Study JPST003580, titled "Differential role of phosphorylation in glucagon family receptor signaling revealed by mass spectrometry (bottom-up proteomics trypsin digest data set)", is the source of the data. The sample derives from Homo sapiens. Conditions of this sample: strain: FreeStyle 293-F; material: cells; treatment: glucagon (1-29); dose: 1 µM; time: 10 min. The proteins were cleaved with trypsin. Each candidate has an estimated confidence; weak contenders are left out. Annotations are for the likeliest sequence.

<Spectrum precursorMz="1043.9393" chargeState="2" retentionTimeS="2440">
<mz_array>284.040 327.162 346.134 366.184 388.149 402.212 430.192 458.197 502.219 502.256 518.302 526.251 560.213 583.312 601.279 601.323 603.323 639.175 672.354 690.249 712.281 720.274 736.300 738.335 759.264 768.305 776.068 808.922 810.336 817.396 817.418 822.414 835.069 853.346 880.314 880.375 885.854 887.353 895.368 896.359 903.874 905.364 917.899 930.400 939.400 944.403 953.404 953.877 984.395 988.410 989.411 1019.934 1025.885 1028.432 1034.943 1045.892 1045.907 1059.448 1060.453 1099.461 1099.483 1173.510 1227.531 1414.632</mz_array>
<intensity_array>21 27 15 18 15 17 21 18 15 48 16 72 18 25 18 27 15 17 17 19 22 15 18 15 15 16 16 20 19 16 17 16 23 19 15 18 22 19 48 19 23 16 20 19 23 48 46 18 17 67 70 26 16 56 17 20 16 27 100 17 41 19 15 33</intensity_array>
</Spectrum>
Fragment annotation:
ion	m/z
y(5)	526.251
b(8) 13C	989.411
b(8)	988.410
y(10)	1028.432
b(18)-H2O++	944.403
b(17)-NH3++	895.368
b(18)++	953.404
y(11)	1099.483
b(9)	1059.448
b(17)++	903.874
b(11)	1173.510
b(16)++	853.346
prec-H2O++	1034.943
b(10)-NH3	1099.461
b(4)	502.219
Leading candidate: DKEEEEEVAGGDC[Carbamidomethyl]IGSTVY
Confidence: 0.90
Other candidates: none in contention
Modified residues: carbamidomethylation on C13
Chemical formula: C85H131N21O38S
Monoisotopic mass: 2085.8685 Da
Precursor error: -2.1 ppm
Bonds covered: 8 of 18
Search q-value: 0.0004
Cleavage: one end was not made by the enzyme
Residues the ladder does not order: D1-E4, E5-V8, D12-I14, G15-S16